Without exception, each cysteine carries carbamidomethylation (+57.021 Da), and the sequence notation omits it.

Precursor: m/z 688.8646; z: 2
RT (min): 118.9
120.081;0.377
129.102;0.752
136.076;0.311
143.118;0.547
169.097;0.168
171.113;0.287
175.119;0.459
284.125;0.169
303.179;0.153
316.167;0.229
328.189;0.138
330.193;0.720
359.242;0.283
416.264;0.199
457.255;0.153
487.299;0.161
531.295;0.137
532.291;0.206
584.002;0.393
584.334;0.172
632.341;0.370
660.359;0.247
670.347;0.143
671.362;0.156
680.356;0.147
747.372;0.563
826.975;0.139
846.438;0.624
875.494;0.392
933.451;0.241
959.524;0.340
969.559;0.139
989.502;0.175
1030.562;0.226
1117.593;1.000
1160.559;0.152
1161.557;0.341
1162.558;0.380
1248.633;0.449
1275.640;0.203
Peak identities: {"y1": 175.119, "y3": 359.242, "y6": 632.341, "y7": 747.372, "y8": 846.438, "y9": 959.524, "y10": 1030.562, "y11": 1117.593, "y12": 1248.633, "b5": 531.295, "prec-NH3++": 680.356, "internal-LVD": 328.189}
Hits:
#1 KMSALVDASDALR (near certain, 99%)
Mods: none
Precursor error: +1.2 ppm
Share of listed intensity explained: 38%
Bond coverage: 9 of 12
Species: Mycobacterium tuberculosis
Neutral mass: 1375.715 Da
Order taken from the database: A8-D10, A11-L12

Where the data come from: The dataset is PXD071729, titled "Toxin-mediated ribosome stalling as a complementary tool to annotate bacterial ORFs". This sample is of Mycobacterium tuberculosis H37Rv origin. The digest was prepared with trypsin. Mass spectrometer: Orbitrap Eclipse.